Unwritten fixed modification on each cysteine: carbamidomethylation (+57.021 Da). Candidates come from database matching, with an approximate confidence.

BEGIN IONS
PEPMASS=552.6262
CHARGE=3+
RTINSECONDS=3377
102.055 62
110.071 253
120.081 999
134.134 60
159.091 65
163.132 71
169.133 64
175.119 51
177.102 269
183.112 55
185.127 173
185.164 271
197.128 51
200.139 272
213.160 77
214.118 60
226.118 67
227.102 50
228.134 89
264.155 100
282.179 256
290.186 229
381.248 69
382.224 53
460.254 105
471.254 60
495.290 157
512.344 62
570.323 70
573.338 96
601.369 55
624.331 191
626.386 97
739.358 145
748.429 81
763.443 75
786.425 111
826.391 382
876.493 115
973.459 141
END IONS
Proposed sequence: LVGSVNLFSDENVPR(+10), 99%
Formula: C66[13C]6H116N16[15N]4O24
Calculated monoisotopic mass: 1654.8554 Da
Precursor mass error: +0.8 ppm
Intensity explained: 62%
Bonds covered: 10 of 14
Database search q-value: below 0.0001
From protein: Myb-binding protein 1A (MYBBP1A, Q9BQG0)
Protein's organism: Homo sapiens
Measured neutral mass: 1654.857 Da
Order not fixed by the main ion series: L1-V2, G3-N6
Interpreted peaks:
imm(E)	102.055
imm(F)	120.081
VP-28 internal	169.133
y1	185.127
a2	185.164
VP internal	197.128
NL-28 internal	200.139
b2	213.160
VN internal	214.118
NL internal	228.134
y2	282.179
y3	381.248
y4	495.290
b6	570.323
y5	624.331
y6	739.358
y7	826.391
y8	973.459

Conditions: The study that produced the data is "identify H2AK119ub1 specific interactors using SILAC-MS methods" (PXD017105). The origin of the sample is Homo sapiens. Sample details: strain: HEK293T; material: nuclear extract pull-down; extract: mononucleosome pull-down, in-gel digest; bait: H2AK119ub1 mononucleosome and unmodified H2A mononucleosome mixed. Peptides were produced with trypsin as the protease. Fragmentation was carried out by HCD, with Q Exactive as the instrument.